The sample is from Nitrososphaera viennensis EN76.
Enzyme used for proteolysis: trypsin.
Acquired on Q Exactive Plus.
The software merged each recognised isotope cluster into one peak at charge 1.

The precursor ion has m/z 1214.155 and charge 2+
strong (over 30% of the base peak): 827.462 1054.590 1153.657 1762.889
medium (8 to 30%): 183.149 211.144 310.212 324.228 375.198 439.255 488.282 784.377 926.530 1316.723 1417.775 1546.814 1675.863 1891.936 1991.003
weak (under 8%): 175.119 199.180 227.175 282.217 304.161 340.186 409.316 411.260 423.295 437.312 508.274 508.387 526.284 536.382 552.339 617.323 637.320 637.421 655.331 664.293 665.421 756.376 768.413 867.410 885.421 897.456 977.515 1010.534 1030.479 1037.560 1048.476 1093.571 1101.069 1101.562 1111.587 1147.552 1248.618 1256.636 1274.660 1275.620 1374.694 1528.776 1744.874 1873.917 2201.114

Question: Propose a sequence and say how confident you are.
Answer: LLPLVESEETYVQVPIEIAER
ID confidence: 99%

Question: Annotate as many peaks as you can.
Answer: 175.119 [y1], 304.161 [y2], 375.198 [y3], 488.282 [y4], 617.323 [y5], 827.462 [y7], 926.530 [y8], 1054.590 [y9], 1153.657 [y10], 1316.723 [y11], 1417.775 [y12], 1546.814 [y13], 1675.863 [y14], 1762.889 [y15], 1891.936 [y16], 1991.003 [y17], 2201.114 [y19], 1101.069 [y19++], 227.175 [b2], 324.228 [b3], 437.312 [b4], 536.382 [b5], 665.421 [b6], 1010.534 [b9], 1111.587 [b10], 1274.660 [b11], 1037.560 [y9-NH3], 1744.874 [y15-H2O], 1873.917 [y16-H2O], 1093.571 [b10-H2O], 1256.636 [b11-H2O], 199.180 [a2], 409.316 [a4], 508.387 [a5], 183.149 [int. LP-CO], 211.144 [int. LP], 310.212 [int. PLV], 340.186 [int. PIE], 423.295 [int. LPLV], 439.255 [int. PLVE], 526.284 [int. PLVES], 655.331 [int. PLVESE], 1101.562 [y19++ 13C]

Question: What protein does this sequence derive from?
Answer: Putative FAD-dependent, fixCX-like electron-transfer flavoprotein (fixC, A0A060HIH7), residues 507 to 527.